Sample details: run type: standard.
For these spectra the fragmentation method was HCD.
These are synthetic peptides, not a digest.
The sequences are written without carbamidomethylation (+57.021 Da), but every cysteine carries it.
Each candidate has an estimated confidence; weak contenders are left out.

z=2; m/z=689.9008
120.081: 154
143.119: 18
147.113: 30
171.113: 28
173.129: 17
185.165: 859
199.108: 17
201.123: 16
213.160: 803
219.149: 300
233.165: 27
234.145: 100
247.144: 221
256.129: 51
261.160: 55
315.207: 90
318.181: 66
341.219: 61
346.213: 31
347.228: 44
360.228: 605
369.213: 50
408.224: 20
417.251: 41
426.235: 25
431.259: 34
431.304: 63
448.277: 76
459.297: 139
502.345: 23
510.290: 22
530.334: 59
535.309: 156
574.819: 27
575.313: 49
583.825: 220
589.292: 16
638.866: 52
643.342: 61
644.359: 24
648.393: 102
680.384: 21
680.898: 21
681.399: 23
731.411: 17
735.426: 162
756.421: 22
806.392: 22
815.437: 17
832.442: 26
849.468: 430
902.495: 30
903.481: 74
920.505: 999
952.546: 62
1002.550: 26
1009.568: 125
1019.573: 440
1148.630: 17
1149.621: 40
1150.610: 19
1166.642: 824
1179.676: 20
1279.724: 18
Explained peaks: 120.08 -> imm(F), 143.12 -> internal-VA-CO, 147.11 -> y1, 171.11 -> internal-VA, 173.13 -> internal-SL-CO, 185.17 -> a2, 201.12 -> internal-SL, 213.16 -> b2, 219.15 -> internal-FV-CO, 233.17 -> internal-IF-CO, 234.15 -> y2, 247.14 -> internal-FV, 261.16 -> internal-IF, 318.18 -> internal-FVA, 347.23 -> y3, 360.23 -> b3, 431.30 -> a4, 448.28 -> y4, 459.30 -> b4, 510.29 -> y10++, 530.33 -> b5, 535.31 -> y5, 574.82 -> y11-H2O++, 575.31 -> y11-NH3++, 583.83 -> y11++, 648.39 -> y6, 680.90 -> parent-H2O++, 681.40 -> parent-H2O++ isotope, 731.41 -> b7, 735.43 -> y7, 832.44 -> y8-NH3, 849.47 -> y8, 902.50 -> y9-H2O, 903.48 -> y9-NH3, 920.51 -> y9, 1002.55 -> y10-NH3, 1019.57 -> y10, 1148.63 -> y11-H2O, 1149.62 -> y11-NH3, 1166.64 -> y11, 1279.72 -> y12
Best hit: VIFVANSLSTLSK [very strong]
PTMs: none | Precursor error: +0.2 ppm | Share of listed intensity explained: 89% | Backbone bonds with an ion: 12 of 12 | Observed mass: 1377.787 Da
Likely interfering peptide: TPGIGPVLPLEER, charge 2, m/z 689.39; its peaks: 199.11 -> b2, 256.13 -> b3, 369.21 -> b4, 426.24 -> b5, 643.34 -> y5, 756.42 -> y6, 952.55 -> y8, 1009.57 -> y9, 1179.68 -> y11